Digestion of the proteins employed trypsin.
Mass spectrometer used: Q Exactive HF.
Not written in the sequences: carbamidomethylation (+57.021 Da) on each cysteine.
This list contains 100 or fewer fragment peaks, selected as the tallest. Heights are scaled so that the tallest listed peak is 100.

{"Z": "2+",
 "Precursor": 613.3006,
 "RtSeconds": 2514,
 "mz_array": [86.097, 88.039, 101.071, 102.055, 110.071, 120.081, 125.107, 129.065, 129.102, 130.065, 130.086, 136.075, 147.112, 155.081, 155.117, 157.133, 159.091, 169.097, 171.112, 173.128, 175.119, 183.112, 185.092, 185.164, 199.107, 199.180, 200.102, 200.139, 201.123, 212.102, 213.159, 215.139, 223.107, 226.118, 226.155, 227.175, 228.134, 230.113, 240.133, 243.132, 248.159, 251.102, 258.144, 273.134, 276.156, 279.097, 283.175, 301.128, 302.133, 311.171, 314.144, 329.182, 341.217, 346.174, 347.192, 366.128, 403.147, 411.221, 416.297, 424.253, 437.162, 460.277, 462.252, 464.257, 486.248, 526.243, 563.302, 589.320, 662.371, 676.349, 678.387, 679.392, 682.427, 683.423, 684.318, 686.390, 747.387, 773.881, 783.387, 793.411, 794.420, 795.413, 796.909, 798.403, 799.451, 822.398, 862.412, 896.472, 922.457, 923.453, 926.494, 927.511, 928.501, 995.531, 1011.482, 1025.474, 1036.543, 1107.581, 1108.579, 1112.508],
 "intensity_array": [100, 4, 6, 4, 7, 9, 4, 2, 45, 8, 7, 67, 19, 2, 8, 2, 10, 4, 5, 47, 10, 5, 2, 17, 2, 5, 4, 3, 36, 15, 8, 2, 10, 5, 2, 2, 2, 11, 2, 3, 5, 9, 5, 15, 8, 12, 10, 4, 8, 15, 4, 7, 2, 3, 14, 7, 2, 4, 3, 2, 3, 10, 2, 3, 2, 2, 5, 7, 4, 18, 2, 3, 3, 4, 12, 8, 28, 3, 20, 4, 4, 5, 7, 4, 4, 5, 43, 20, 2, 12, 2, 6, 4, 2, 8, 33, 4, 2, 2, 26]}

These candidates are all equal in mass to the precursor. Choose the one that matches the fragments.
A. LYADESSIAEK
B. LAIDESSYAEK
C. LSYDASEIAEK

C, sequence LSYDASEIAEK. For the b and y ions, the match counts are 5 for A, 5 for B and 11 for C.

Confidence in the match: 99%
Peaks accounted for:
147.112,y1
276.156,y2
347.192,y3
460.277,y4
589.320,y5
676.349,y6
747.387,y7
862.412,y8
1025.474,y9
1112.508,y10
201.123,b2
129.102,y1-H2O
130.086,y1-NH3
258.144,y2-H2O
329.182,y3-H2O
183.112,b2-H2O
346.174,b3-H2O
173.128,a2
215.139,int(EI-CO)
223.107,int(SY-CO)
243.132,int(EI)
251.102,int(SY)
279.097,int(YD)
366.128,int(SYD)
403.147,int(DASE)
437.162,int(SYDA)
86.097,immonium L/I
88.039,immonium D
102.055,immonium E
136.075,immonium Y
Apparently also in the isolation window: GATVIVASDYTK, charge 2, m/z 612.83; its peaks: b2 129.065, b3 230.113, y2 248.159, y3 411.221, y6 684.318, y7 783.387, y8 896.472